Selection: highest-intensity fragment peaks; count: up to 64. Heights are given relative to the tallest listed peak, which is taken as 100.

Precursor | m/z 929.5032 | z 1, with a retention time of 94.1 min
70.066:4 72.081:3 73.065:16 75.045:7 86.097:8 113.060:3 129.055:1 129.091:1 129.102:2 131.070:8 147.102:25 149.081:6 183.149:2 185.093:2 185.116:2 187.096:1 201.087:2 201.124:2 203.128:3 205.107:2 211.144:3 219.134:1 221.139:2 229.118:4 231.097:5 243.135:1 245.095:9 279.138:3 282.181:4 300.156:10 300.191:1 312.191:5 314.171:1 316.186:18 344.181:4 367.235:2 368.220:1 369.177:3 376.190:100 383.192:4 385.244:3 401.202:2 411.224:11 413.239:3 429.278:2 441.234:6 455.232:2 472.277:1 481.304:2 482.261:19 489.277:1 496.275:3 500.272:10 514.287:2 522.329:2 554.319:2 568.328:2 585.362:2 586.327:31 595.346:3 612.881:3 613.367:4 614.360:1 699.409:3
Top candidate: TEIPLPM[Oxidation]L
How sure: 0.99
Other contenders: n/a
PTMs: oxidation on M7
Calculated mass: 928.4940 Da
Precursor error: +2.1 ppm
Intensity explained: 53%
Bond coverage: 5 of 7
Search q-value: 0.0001
Stretches of unproven order: T1-E2, M7-L8
Identified fragments:
70.066 4 Imm-P
72.081 3 unknown
73.065 16 unknown
75.045 7 unknown
86.097 8 Imm-L/I
113.060 3 unknown
129.055 1 unknown
129.091 1 unknown
129.102 2 unknown
131.070 8 unknown
147.102 25 unknown
149.081 6 unknown
183.149 2 int. IP-CO
185.093 2 unknown
185.116 2 unknown
187.096 1 unknown
201.087 2 unknown
201.124 2 unknown
203.128 3 unknown
205.107 2 unknown
211.144 3 int. IP
219.134 1 unknown
221.139 2 unknown
229.118 4 unknown
231.097 5 b2
243.135 1 int. EI
245.095 9 int. PM[Oxidation]
279.138 3 y2
282.181 4 unknown
300.156 10 unknown
300.191 1 unknown
312.191 5 y3-CH4SO
314.171 1 unknown
316.186 18 a3
344.181 4 b3
367.235 2 unknown
368.220 1 unknown
369.177 3 unknown
376.190 100 y3
383.192 4 unknown
385.244 3 unknown
401.202 2 unknown
411.224 11 unknown
413.239 3 a4
429.278 2 unknown
441.234 6 b4
455.232 2 int. PLPM[Oxidation]
472.277 1 unknown
481.304 2 unknown
482.261 19 unknown
489.277 1 y4
496.275 3 unknown
500.272 10 unknown
514.287 2 unknown
522.329 2 y5-CH4SO
554.319 2 b5
568.328 2 unknown
585.362 2 unknown
586.327 31 y5
595.346 3 unknown
612.881 3 unknown
613.367 4 unknown
614.360 1 unknown
699.409 3 y6

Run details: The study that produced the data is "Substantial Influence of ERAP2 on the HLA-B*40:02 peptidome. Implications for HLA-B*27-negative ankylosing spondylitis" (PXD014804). Origin (species): Homo sapiens. Conditions of this sample: strain: HMy2.C1R transfected with HLA-B*40:02; material: B lymphoblastoid cells; extract: HLA class I-bound peptides (W6/32 immunoaffinity, acid elution). Enzyme field: none; sample not digested. MS/MS on Q Exactive, fragmentation by HCD.